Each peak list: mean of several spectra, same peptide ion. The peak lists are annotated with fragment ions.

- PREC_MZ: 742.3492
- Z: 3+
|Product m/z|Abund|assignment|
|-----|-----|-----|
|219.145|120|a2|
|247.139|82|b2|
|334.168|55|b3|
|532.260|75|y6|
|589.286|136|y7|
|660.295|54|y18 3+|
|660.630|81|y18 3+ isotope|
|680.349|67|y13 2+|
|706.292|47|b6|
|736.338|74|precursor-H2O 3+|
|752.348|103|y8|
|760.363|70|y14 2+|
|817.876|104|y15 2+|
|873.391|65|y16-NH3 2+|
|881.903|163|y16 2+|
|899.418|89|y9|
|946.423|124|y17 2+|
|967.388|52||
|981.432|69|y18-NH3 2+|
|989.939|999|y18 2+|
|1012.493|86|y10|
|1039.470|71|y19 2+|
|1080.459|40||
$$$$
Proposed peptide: FVSEQDC[Carbamidomethyl]PHLLFYGPSGSGK - confident
Modifications: carbamidomethylation on C7 | Calculated monoisotopic mass: 2224.0259 Da | Matched intensity: 97% | Bonds covered: 12 of 19 | Order taken from the database: P8-L10, P15-K20

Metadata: The sample is from Zea mays. Method used for fragmentation: CID.